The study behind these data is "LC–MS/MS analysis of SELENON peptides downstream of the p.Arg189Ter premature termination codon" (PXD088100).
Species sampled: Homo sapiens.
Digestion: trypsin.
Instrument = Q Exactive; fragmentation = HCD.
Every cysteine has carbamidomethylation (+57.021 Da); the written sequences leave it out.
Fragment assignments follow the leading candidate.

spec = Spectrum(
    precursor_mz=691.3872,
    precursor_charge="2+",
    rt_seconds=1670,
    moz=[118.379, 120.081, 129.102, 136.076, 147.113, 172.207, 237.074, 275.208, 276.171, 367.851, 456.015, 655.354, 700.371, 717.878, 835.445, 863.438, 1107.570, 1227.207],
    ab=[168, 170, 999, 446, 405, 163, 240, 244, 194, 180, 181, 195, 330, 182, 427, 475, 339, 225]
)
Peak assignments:
- 147.113: y_1
- 275.208: y_2
- 700.371: b_6
- 863.438: b_7
- 1107.570: b_9
- 129.102: y_1-18
- 276.171: b_5-18^2+
- 835.445: a_7
- 120.081: immonium F
- 136.076: immonium Y
Match: RLEVAMYPFKK (good, 90%)
Elemental formula: C65H104N16O15S
Cleavages seen: 4 of 10
Protein match: Selenoprotein N (SELENON, Q9NZV5)
Position in protein: 417-427
Organism: Homo sapiens